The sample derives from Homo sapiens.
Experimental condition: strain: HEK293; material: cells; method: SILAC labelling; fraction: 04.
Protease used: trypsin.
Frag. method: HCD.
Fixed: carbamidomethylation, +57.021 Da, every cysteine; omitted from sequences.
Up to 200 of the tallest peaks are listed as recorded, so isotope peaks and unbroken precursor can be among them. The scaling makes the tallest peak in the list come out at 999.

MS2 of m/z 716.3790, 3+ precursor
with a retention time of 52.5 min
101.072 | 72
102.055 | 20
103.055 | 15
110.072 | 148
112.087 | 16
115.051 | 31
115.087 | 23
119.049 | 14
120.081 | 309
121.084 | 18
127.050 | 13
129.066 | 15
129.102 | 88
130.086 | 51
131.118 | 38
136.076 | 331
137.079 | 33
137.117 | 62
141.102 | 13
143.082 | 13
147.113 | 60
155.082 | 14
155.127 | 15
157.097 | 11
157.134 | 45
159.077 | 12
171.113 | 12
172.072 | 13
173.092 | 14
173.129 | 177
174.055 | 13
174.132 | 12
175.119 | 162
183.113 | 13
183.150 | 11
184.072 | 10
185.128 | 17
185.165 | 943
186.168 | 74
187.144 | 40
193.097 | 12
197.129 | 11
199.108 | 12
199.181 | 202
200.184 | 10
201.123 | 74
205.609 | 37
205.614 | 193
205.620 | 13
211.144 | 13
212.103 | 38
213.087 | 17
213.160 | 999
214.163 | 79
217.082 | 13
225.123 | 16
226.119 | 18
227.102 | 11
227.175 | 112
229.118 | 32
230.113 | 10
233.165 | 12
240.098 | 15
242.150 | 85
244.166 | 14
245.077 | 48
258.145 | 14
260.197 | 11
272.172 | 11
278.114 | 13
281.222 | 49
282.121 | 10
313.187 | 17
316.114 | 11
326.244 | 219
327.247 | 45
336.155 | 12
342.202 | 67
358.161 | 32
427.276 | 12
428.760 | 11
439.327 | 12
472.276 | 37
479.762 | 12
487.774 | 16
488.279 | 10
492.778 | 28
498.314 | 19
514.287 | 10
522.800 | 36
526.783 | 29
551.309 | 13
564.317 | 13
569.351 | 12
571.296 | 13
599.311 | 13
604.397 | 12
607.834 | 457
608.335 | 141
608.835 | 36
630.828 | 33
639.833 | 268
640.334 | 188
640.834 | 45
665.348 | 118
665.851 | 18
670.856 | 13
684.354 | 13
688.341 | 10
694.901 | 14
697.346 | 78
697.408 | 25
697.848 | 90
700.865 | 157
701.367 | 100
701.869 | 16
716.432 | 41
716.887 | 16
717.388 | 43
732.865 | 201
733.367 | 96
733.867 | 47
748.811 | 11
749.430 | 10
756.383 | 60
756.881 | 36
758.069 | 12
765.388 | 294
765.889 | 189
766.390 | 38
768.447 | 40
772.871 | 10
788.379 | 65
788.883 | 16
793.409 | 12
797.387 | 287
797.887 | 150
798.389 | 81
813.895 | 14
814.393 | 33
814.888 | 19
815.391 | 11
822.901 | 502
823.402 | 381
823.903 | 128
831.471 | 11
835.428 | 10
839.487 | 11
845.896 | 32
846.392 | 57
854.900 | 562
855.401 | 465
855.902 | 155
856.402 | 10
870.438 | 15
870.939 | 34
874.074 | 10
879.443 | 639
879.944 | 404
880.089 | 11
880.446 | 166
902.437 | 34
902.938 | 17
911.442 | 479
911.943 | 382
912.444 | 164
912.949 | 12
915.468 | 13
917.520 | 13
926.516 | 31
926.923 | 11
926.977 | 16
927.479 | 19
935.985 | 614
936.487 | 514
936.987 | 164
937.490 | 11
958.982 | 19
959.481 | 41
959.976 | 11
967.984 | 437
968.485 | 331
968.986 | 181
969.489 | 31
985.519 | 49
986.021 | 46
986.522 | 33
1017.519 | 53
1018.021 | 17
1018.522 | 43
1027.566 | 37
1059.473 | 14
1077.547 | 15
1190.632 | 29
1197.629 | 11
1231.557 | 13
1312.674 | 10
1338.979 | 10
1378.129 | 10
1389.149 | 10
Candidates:
1. IVILDEADSM(+15.99)TSAAQAALRR - 99%
Mods: oxidation on M10
Error: +4.6 ppm
Protein match: Replication factor C subunit 4 (RFC4, P35249)
Taxon: Homo sapiens
Precursor neutral mass: 2146.115 Da
Interpreted peaks:
175.119 → y1
428.760 → y8 2+
472.276 → y9 2+
522.800 → y10 2+
639.833 → y12 2+
697.346 → y13 2+
732.865 → y14 2+
797.387 → y15 2+
854.900 → y16 2+
911.442 → y17 2+
967.984 → y18 2+
1017.519 → y19 2+
213.160 → b2
326.244 → b3
439.327 → b4
427.276 → y3-NH3
498.314 → y4-NH3
569.351 → y5-NH3
697.408 → y6-NH3
768.447 → y7-NH3
839.487 → y8-NH3
926.516 → y9-NH3
1027.566 → y10-NH3
514.287 → y10-NH3 2+
607.834 → y12-CH4SO 2+
630.828 → y12-H2O 2+
665.348 → y13-CH4SO 2+
688.341 → y13-H2O 2+
700.865 → y14-CH4SO 2+
765.388 → y15-CH4SO 2+
788.379 → y15-H2O 2+
822.901 → y16-CH4SO 2+
845.896 → y16-H2O 2+
846.392 → y16-NH3 2+
879.443 → y17-CH4SO 2+
902.437 → y17-H2O 2+
935.985 → y18-CH4SO 2+
958.982 → y18-H2O 2+
985.519 → y19-CH4SO 2+
185.165 → a2
115.087 → internal AA-CO
143.082 → internal AA
157.134 → internal AL-CO
159.077 → internal SA
185.128 → internal AL
199.181 → internal IL-CO
201.123 → internal LD-CO
212.103 → internal SAA-H2O
217.082 → internal DE-CO
227.175 → internal IL
229.118 → internal LD
230.113 → internal SAA
245.077 → internal DE
316.114 → internal DEA
342.202 → internal ILD
358.161 → internal LDE
101.072 → immonium Q
102.055 → immonium E
112.087 → immonium R-NH3
186.168 → a2 13C
200.184 → internal IL-CO 13C
214.163 → b2 13C
327.247 → b3 13C
608.335 → y12-CH4SO 2+ 13C
608.835 → y12-CH4SO 2+ 13C2
640.334 → y12 2+ 13C
640.834 → y12 2+ 13C2
665.851 → y13-CH4SO 2+ 13C
697.848 → y13 2+ 13C
701.367 → y14-CH4SO 2+ 13C
701.869 → y14-CH4SO 2+ 13C2
733.367 → y14 2+ 13C
733.867 → y14 2+ 13C2
765.889 → y15-CH4SO 2+ 13C
766.390 → y15-CH4SO 2+ 13C2
788.883 → y15-H2O 2+ 13C
797.887 → y15 2+ 13C
798.389 → y15 2+ 13C2
823.402 → y16-CH4SO 2+ 13C
823.903 → y16-CH4SO 2+ 13C2
855.401 → y16 2+ 13C
855.902 → y16 2+ 13C2
856.402 → y16 2+ 13C3
879.944 → y17-CH4SO 2+ 13C
880.446 → y17-CH4SO 2+ 13C2
902.938 → y17-H2O 2+ 13C
911.943 → y17 2+ 13C
912.444 → y17 2+ 13C2
912.949 → y17 2+ 13C3
936.487 → y18-CH4SO 2+ 13C
936.987 → y18-CH4SO 2+ 13C2
937.490 → y18-CH4SO 2+ 13C3
959.481 → y18-H2O 2+ 13C
959.976 → y18-H2O 2+ 13C2
968.485 → y18 2+ 13C
968.986 → y18 2+ 13C2
969.489 → y18 2+ 13C3
986.021 → y19-CH4SO 2+ 13C
986.522 → y19-CH4SO 2+ 13C2
1018.021 → y19 2+ 13C